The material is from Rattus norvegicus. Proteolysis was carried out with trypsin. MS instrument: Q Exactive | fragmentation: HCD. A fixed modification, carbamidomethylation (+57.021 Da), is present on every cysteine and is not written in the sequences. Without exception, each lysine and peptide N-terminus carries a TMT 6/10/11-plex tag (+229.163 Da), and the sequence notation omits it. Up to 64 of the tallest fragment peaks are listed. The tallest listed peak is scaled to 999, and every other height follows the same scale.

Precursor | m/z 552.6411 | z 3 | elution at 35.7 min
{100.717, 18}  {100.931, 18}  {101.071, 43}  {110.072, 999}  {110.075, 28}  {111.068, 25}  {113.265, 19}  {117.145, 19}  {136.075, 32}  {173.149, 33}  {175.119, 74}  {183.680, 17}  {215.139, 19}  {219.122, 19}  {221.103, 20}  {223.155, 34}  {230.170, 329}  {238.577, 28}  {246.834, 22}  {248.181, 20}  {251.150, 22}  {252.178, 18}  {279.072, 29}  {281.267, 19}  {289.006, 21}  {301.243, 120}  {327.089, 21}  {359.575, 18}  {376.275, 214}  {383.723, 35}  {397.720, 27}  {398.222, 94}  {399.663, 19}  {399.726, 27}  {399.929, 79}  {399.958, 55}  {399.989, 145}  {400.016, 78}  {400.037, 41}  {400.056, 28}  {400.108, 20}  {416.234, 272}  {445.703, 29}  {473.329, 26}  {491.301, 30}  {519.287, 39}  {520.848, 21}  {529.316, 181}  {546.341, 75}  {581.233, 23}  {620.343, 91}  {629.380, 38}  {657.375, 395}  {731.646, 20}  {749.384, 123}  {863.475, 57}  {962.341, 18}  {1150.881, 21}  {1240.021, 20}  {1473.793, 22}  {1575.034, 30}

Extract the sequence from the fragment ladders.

The precursor at m/z 552.6411 with charge 3+ has a neutral mass of 1654.901 Da.

Start at 19.018 (water plus a proton) and follow the y series from the C-terminus:
y1 376.275: +357.257 = K(+229.16)
y2 491.301: +115.026 = D
y3 620.343: +129.042 = E
y4 749.384: +129.041 = E
How far from the last y ion to MH+? 906.52 = a gap that this step does not resolve

We read the b series from the N-terminus, starting from a proton (1.007):
b 416.234: +415.227 = a gap that may be W, or A + D, or E + G, after taking off the terminal +229.16 (this step gives no order)
b 529.316: +113.082 = L/I
b 657.375: +128.059 = Q

Across the two ladders, b 657.375 to the complement of y 749.384: 250.16 = a gap that may be H + L/I (this step gives no order)

So far the sequence reads [415.227 Da]LQ[250.16 Da]EEDK, with masses in place of the unread parts. I and L are not distinguished.

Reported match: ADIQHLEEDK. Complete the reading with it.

[+229.1629]-AD weighs 415.227, for the gap of 415.227.
HL weighs 250.143, for the gap of 250.16.
The whole peptide comes to 1654.893 Da, against 1654.901 measured.

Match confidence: 0.99
Labelled peaks:
110.07: imm H
657.38: b4
230.17: whole tag
416.23: b2
376.28: y1
529.32: b3
749.38: y4
398.22: b2-H2O
620.34: y3
101.07: imm Q
629.38: a4
223.16: HL-CO internal
491.30: y2
397.72: b5++
251.15: HL internal